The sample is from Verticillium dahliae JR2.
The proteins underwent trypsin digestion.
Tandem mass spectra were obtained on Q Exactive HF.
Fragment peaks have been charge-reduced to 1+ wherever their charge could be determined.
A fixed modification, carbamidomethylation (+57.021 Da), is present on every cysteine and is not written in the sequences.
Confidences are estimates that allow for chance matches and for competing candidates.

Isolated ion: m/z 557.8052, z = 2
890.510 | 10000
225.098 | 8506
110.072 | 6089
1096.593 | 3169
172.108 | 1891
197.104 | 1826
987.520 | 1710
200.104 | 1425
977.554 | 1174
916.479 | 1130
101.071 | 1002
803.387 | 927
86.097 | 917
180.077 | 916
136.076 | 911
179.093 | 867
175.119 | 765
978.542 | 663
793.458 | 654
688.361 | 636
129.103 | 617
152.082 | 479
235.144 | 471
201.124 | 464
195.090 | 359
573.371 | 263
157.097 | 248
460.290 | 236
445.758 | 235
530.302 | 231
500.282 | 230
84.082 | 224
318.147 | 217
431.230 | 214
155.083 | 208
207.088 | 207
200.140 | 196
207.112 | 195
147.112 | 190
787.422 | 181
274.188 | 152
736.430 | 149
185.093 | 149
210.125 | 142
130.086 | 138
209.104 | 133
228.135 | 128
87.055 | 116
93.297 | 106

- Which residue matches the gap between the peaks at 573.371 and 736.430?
  Observed difference: 163.059. Matching residue: tyrosine (Y). Residue mass: 163.063.

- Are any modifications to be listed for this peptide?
  No, there is none to report.

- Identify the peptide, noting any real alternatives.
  {"HSPGYLVVSR": "99%"}

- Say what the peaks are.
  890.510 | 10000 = y(8)
225.098 | 8506 = b(2)
110.072 | 6089 = imm. H
1096.593 | 3169 = ?
172.108 | 1891 = ?
197.104 | 1826 = a(2)
987.520 | 1710 = ?
200.104 | 1425 = ?
977.554 | 1174 = ?
916.479 | 1130 = ?
101.071 | 1002 = ?
803.387 | 927 = ?
86.097 | 917 = imm. L/I
180.077 | 916 = ?
136.076 | 911 = imm. Y
179.093 | 867 = ?
175.119 | 765 = y(1)
978.542 | 663 = ?
793.458 | 654 = y(7)
688.361 | 636 = ?
129.103 | 617 = ?
152.082 | 479 = ?
235.144 | 471 = ?
201.124 | 464 = ?
195.090 | 359 = ?
573.371 | 263 = y(5)
157.097 | 248 = internal SP-CO
460.290 | 236 = y(4)
445.758 | 235 = y(8)++
530.302 | 231 = internal PGYLV
500.282 | 230 = ?
84.082 | 224 = ?
318.147 | 217 = internal PGY
431.230 | 214 = internal PGYL
155.083 | 208 = internal PG
207.088 | 207 = b(2)-H2O
200.140 | 196 = ?
207.112 | 195 = ?
147.112 | 190 = ?
787.422 | 181 = ?
274.188 | 152 = ?
736.430 | 149 = y(6)
185.093 | 149 = internal SP
210.125 | 142 = ?
130.086 | 138 = ?
209.104 | 133 = ?
228.135 | 128 = ?
87.055 | 116 = ?
93.297 | 106 = ?

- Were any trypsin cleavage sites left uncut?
  The peptide contains none.

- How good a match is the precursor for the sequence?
  The mass error is +2.5 ppm, as the calculated m/z is 557.8038.

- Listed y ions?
  y1, y4, y5, y6, y7 and y8.

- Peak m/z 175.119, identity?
  The peak at m/z 175.119 belongs to y(1), i.e. the last residue (R), charge 1+.